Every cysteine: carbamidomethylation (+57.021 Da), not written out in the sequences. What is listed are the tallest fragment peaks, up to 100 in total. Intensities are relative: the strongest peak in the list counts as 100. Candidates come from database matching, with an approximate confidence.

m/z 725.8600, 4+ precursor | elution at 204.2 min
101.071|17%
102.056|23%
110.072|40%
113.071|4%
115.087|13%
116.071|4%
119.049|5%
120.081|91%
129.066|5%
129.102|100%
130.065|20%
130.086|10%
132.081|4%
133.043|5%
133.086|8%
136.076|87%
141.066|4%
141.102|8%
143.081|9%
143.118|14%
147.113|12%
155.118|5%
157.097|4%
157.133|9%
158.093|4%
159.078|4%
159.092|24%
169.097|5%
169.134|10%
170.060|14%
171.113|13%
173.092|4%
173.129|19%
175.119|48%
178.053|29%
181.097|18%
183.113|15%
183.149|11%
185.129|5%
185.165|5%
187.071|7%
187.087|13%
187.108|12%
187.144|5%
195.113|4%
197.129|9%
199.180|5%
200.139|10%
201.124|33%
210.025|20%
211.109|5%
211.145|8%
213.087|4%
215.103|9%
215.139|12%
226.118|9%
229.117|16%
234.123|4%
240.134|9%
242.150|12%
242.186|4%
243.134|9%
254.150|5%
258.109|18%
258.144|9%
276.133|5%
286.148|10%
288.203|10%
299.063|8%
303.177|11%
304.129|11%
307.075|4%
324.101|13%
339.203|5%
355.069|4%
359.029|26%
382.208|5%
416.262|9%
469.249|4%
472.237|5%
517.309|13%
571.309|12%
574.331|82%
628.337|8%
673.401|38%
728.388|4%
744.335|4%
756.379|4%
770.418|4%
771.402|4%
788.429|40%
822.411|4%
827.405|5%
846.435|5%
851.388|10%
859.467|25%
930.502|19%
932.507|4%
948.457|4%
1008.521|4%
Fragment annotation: Q immonium (101.071); E immonium (102.056); F immonium (120.081); C(cam) immonium (133.043); Y immonium (136.076); y1-NH3 (158.093); y1 (175.119); VGT-H2O internal (240.134); GLA internal (242.150); AAD internal (258.109); VGT internal (258.144); y2-NH3 (286.148); y2 (303.177); b2 (324.101); y3 (416.262); y4 (517.309); y5 (574.331); y6 (673.401); b12^2 (744.335); y7-H2O (770.418); y7-NH3 (771.402); y7 (788.429); b14^2 (851.388); y8 (859.467); y9 (930.502)
Peptide matches: {"YCAQDAFFQVKEVDVGLAADVGTLQR": "highly likely"}
Formula: C128H198N34O41S
Calculated monoisotopic mass: 2899.4174 Da
Share of listed intensity explained: 43%
Cleavages seen: 12 of 25
Observed mass: 2899.411 Da
Residues the ladder does not order: Y1-C2, A3-E12, V13-D14, V15-L17

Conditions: The sample originates from Homo sapiens. Experimental condition: material: peripheral blood mononuclear cells; treatment: inflammatory stimulation; extract: cytoplasmic protein fraction; method: Q Exactive, shotgun LC-MS/MS. Digestion enzyme: trypsin. Ion dissociation was performed by HCD.